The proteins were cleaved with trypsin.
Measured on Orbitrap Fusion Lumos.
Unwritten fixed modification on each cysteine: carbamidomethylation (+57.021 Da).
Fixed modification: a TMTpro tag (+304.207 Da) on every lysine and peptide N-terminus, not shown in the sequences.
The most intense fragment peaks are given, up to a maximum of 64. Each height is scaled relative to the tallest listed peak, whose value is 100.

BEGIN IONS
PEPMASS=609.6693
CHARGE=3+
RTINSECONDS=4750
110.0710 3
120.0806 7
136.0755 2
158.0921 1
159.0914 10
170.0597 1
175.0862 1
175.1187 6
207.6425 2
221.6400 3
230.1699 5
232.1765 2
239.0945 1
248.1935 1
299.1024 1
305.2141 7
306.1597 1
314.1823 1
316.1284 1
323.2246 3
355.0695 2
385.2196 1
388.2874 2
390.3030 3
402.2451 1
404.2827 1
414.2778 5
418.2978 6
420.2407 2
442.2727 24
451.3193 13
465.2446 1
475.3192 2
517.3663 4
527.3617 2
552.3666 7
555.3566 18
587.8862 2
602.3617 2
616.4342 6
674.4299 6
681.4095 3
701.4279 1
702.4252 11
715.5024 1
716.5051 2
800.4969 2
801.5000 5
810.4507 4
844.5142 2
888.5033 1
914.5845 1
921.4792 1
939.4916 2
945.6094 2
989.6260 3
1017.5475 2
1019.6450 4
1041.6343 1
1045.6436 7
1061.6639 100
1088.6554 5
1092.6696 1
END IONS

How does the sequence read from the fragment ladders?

A precursor at m/z 609.6693 with charge 3+ means a neutral mass of 1825.986 Da.

We read the y series from the C-terminus, starting from water plus a proton (19.018):
y1 451.3193: +432.3015 = K(+304.21)
y2 552.3666: +101.0473 = T
y3 681.4095: +129.0429 = E
y4 810.4507: +129.0412 = E
y5 939.4916: +129.0409 = E
From: last y ion; to: whole peptide (MH+); difference: 887.50 = a gap of unknown composition

Start at 1.007 (a proton) and follow the b series from the N-terminus:
b1 442.2727: +441.2654 = H with the terminal +304.21
b2 555.3566: +113.0839 = L/I
b3 702.4252: +147.0686 = F
b4 888.5033: +186.0781 = W
b5 1017.5475: +129.0442 = E

The assignment is HLFWEEETK, and calculation gives its mass as 1825.986 Da. The mass differences alone cannot distinguish L from I.

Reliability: 99%
Identified fragments: 110.0710 -> imm. H, 120.0806 -> imm. F, 159.0914 -> imm. W, 221.6400 -> b(1)^2, 305.2141 -> whole tag, 414.2778 -> a(1), 442.2727 -> b(1), 451.3193 -> y(1), 527.3617 -> a(2), 552.3666 -> y(2), 555.3566 -> b(2), 674.4299 -> a(3), 681.4095 -> y(3), 702.4252 -> b(3), 810.4507 -> y(4), 888.5033 -> b(4), 921.4792 -> y(5)-H2O, 939.4916 -> y(5), 1017.5475 -> b(5)